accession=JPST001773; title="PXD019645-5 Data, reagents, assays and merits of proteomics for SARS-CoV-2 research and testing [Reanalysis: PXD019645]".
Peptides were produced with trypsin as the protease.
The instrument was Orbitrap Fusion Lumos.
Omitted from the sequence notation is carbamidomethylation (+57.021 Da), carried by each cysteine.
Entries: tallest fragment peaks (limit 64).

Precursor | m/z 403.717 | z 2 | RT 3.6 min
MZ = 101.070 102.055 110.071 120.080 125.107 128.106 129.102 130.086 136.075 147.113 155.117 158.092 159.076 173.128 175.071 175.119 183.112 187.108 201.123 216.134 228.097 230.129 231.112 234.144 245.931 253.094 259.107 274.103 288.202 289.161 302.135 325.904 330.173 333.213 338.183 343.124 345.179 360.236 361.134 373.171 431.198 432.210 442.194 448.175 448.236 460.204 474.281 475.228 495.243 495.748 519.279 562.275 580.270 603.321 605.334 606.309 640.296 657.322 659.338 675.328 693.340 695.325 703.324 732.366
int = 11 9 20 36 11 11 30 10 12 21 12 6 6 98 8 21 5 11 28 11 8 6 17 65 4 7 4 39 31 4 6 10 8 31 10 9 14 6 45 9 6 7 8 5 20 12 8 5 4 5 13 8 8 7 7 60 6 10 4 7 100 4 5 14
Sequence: LSSADVSK, confident, 99%
Mods: none; Monoisotopic mass: 805.4181 Da; Intensity explained: 60%; Bond coverage: 7 of 7; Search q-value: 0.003
Peak assignments: 129.102 y1-H2O+, 130.086 y1-NH3+, 147.113 y1+, 159.076 int SA, 173.128 a2+, 175.071 int SS, 183.112 b2-H2O+, 187.108 int VS, 201.123 b2+, 216.134 y2-H2O+, 234.144 y2+, 274.103 int SAD, 302.135 int DVS, 333.213 y3+, 361.134 int SSAD, 373.171 int SADV, 448.236 y4+, 519.279 y5+, 606.309 y6+, 675.328 y7-H2O+, 693.340 y7+
Probable second peptide in the scan: TVQFEENGRK [z=3] - 360.236 y3+, 474.281 y4+, 603.321 y5+, 732.366 y6+